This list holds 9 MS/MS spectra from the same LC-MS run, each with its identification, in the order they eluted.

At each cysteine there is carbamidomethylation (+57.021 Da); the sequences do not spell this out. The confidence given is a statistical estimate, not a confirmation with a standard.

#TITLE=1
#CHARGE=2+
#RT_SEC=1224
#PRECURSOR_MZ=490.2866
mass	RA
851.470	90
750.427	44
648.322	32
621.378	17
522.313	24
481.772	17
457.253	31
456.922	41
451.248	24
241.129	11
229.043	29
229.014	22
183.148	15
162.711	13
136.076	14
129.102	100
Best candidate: KTEVHIRP (firm, 99%)
PTMs: none
Precursor mass error: -2.5 ppm
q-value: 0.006
From protein: Cytosol aminopeptidase (LAP3, P28838)
Residues: 229-236
Organism: Homo sapiens
Fragment annotation:
ion	m/z
y4	522.313
y5	621.378
y6	750.427
y7	851.470
parent-NH3^2	481.772

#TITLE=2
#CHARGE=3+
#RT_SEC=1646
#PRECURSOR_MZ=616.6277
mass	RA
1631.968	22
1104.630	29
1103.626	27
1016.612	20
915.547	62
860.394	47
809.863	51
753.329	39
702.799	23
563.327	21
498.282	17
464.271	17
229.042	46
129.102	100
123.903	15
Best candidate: KTLTDEVNSPDSDRRD (good, 90%)
PTMs: none
Precursor mass error: -2.4 ppm
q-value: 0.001
From protein: SWI/SNF complex subunit SMARCC2 (SMARCC2, Q8TAQ2)
Residues: 275-290
Organism: Homo sapiens
Fragment annotation:
ion	m/z
y7	860.394
y12^2	702.799
y13^2	753.329
y14^2	809.863

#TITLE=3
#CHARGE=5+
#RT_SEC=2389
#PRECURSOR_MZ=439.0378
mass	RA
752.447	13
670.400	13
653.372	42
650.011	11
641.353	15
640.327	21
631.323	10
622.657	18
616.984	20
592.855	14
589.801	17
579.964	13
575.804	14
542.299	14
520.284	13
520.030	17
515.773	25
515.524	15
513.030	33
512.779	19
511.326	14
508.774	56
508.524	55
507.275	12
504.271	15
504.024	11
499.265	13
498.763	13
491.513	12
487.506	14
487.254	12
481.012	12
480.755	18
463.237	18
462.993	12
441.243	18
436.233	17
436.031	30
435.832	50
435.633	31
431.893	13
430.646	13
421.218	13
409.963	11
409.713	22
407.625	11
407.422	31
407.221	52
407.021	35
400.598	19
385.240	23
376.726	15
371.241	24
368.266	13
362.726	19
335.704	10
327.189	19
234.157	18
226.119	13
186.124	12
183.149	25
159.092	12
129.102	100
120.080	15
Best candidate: KGRGITGVEDKESWHGKPLP (good, 90%)
PTMs: none
Precursor mass error: -0.9 ppm
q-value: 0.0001
From protein: Transketolase (TKT, P29401)
Residues: 244-263
Organism: Homo sapiens
Fragment annotation:
ion	m/z
y5	511.326
y11^3	431.893
b2	186.124
b7	670.400
b7^2	335.704
b8^2	385.240
b10^2	507.275
b16^3	579.964
b17^3	622.657
b7-NH3	653.372
b7-NH3^2	327.189
b8-NH3	752.447
b8-NH3^2	376.726
b9-NH3^2	441.243
b10-NH3^2	498.763
parent-NH3^5	435.633
imm(W)	159.092
parent-NH3^5+i	435.832
parent-NH3^5+2i	436.031
parent-NH3^5+3i	436.233
b10-NH3^2+i	499.265

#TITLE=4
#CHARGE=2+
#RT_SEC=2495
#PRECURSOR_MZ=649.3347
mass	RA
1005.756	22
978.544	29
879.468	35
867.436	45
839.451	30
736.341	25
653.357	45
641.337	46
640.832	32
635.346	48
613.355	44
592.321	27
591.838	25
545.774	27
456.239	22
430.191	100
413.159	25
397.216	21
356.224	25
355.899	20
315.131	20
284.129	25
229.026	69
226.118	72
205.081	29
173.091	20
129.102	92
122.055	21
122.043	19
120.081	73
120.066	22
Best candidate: KPGLEQPEVEAT (good, 90%)
PTMs: none
Precursor mass error: -1.0 ppm
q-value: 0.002
From protein: Mevalonate kinase (MVK, Q03426)
Residues: 345-356
Organism: Homo sapiens
Fragment annotation:
ion	m/z
y1	120.066
b6	653.357
b8	879.468
b9	978.544
y2-H2O	173.091
b6-H2O	635.346
b10-NH3^2	545.774
parent-NH3^2	640.832
parent-NH3^2+i	641.337

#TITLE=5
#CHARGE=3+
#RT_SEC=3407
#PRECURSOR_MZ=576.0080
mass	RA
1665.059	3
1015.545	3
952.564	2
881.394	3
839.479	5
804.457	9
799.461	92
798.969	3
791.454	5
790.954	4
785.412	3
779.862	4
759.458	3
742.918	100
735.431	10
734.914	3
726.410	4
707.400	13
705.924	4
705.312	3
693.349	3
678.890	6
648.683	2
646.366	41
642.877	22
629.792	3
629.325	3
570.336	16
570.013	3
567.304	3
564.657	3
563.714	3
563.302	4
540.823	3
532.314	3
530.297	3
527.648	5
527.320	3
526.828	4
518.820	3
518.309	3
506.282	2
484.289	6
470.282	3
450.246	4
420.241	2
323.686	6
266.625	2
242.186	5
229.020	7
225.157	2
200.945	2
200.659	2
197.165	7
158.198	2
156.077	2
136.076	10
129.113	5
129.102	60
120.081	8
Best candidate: KLAEIRQQIPVFRQ (firm, 99%)
PTMs: none
Precursor mass error: -1.6 ppm
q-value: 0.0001
From protein: Omega-amidase NIT2 (NIT2, Q9NQR4)
Residues: 250-263
Organism: Homo sapiens
Fragment annotation:
ion	m/z
y3	450.246
y5	646.366
y5^2	323.686
y6	759.458
y10^2	642.877
y11^2	707.400
y12^2	742.918
y13^2	799.461
b2	242.186
b8^2	484.289
b9^2	540.823
y13-NH3^2	790.954
b2-NH3	225.157
b9-NH3^2	532.314
parent-H2O^3	570.013
parent-NH3^3	570.336
imm(F)	120.081
imm(R)	129.113
y13-NH3^2+i	791.454

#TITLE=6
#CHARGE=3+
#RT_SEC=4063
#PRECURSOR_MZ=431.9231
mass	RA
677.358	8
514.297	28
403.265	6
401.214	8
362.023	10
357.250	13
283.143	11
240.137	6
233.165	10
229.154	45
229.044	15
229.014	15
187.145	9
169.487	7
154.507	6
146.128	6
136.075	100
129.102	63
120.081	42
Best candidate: KQSGLYFIKPL (firm, 99%)
PTMs: none
Precursor mass error: -1.4 ppm
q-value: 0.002
From protein: Fibrinogen gamma chain (FGG, P02679)
Residues: 188-198
Organism: Homo sapiens
Fragment annotation:
ion	m/z
y2	229.154
y3	357.250
b4	401.214
b5	514.297
b6	677.358
b2-NH3	240.137
b2-H2O^2	120.081
imm(Y)	136.075

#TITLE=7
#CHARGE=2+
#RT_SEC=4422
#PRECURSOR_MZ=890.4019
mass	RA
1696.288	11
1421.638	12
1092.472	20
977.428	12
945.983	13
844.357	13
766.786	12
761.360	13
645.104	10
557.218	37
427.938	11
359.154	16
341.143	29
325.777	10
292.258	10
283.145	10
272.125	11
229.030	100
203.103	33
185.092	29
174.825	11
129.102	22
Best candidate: [+42.0106]-AASSSEISEMKGVEESP (good, 90%)
PTMs: acetylation on the N-terminus
Precursor mass error: +0.7 ppm
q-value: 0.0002
From protein: Proline-rich transmembrane protein 2 (PRRT2, Q7Z6L0)
Residues: 2-18
Organism: Homo sapiens
Fragment annotation:
ion	m/z
y2	203.103
y10	1092.472
y13	1421.638
b2	185.092
b3	272.125
b4	359.154
b4-H2O	341.143
b6-H2O	557.218

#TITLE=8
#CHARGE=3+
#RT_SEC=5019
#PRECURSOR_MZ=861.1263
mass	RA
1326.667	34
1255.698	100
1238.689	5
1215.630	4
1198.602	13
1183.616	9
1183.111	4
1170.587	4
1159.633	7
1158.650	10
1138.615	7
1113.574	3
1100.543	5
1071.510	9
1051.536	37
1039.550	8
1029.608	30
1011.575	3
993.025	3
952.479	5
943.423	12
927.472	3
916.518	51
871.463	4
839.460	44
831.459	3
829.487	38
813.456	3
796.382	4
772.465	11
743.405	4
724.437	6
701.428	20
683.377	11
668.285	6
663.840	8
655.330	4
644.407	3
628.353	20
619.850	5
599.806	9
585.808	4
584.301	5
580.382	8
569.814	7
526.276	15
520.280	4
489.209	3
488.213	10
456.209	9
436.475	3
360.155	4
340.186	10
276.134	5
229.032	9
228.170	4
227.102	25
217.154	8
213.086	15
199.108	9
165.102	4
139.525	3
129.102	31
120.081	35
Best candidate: VGVKPVGSDPDFQPELSGAGSRLAVV (firm, 99%)
PTMs: none
Precursor mass error: +0.9 ppm
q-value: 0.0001
From protein: Thioredoxin-like protein 1 (TXNL1, O43396)
Residues: 2-27
Organism: Homo sapiens
Fragment annotation:
ion	m/z
y2	217.154
y6	644.407
y7	701.428
y8	772.465
y9	829.487
y10	916.518
y11	1029.608
y12	1158.650
y13	1255.698
y13^2	628.353
b6	580.382
b8	724.437
b9	839.460
b11	1051.536
b11^2	526.276
b12	1198.602
b12^2	599.806
b13	1326.667
b13^2	663.840
b24^2	1183.111
y14-H2O^2	683.377
b13-NH3^2	655.330
a2	129.102
a3	228.170
int(PE-CO)	199.108
int(DP)	213.086
int(PE)	227.102
int(FQ)	276.134
int(PEL)	340.186
int(PDF)	360.155
int(PVGSD)	456.209
int(PDFQ)	488.213
imm(F)	120.081
b24^2+i	1183.616

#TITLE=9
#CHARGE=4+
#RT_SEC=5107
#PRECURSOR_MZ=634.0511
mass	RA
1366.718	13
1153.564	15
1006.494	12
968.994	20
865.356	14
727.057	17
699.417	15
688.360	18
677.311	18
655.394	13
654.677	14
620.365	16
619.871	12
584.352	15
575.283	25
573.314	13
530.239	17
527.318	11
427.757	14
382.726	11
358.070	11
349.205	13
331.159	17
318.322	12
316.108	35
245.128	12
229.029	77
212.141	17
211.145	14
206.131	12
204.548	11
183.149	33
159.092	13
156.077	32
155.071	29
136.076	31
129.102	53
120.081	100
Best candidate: KSDPFLVFYRSNEDGTFTICH (good, 90%)
PTMs: only the fixed ones
Precursor mass error: +0.4 ppm
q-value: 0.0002
Fragment annotation:
ion	m/z
y1	156.077
y2	316.108
y4	530.239
y5	677.311
b3	331.159
b5	575.283
b6	688.360
imm(F)	120.081
imm(Y)	136.076

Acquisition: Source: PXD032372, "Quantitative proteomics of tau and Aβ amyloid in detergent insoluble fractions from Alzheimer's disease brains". Sample organism: Homo sapiens. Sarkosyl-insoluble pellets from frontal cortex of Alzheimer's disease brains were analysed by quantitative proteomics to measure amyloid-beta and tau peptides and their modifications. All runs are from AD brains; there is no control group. 1% sarkosyl extraction of frontal cortex, 100,000g pellet, trypsin or Lys-N digestion, stable isotope labelled standards, label-free LC-MS/MS on Orbitrap. Sample conditions: material: frontal cortex; clinical group: Alzheimer's disease. The proteins were cleaved with Lys-N. How were the spectra acquired? On Orbitrap Eclipse, using HCD.